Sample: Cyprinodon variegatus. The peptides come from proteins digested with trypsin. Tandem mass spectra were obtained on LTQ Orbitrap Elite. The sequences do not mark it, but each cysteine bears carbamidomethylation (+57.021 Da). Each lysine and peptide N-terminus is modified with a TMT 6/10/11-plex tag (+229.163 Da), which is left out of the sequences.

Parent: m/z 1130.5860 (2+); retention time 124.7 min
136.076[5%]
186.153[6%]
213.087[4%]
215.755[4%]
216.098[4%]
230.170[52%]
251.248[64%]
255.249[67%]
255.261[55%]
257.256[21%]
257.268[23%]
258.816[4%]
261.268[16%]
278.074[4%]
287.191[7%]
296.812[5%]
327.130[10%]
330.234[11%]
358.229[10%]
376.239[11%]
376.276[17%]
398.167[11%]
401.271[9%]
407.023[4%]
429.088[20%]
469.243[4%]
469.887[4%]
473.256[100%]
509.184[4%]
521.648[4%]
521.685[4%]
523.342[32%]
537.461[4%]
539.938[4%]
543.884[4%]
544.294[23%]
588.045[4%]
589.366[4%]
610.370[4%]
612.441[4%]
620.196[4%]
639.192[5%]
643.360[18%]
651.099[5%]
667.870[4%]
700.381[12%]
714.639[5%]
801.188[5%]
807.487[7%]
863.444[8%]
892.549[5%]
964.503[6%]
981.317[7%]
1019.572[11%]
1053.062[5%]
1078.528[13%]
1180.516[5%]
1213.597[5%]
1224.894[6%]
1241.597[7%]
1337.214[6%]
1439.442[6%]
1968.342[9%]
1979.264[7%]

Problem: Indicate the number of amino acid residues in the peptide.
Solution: Residues: 17.

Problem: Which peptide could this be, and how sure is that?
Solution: GAN[Deamidated]AVGYTNYPDNAVFK [99%]

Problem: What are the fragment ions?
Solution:
m/z 136.076: imm. Y
m/z 230.170: tag ion
m/z 287.191: b1
m/z 327.130: internal PDN
m/z 330.234: a2
m/z 358.229: b2
m/z 376.276: y1
m/z 398.167: internal PDNA
m/z 473.256: b3
m/z 523.342: y2
m/z 544.294: b4
m/z 643.360: b5
m/z 700.381: b6
m/z 807.487: y5
m/z 863.444: b7
m/z 964.503: b8
m/z 1019.572: y7
m/z 1078.528: b9
m/z 1213.597: a10
m/z 1241.597: b10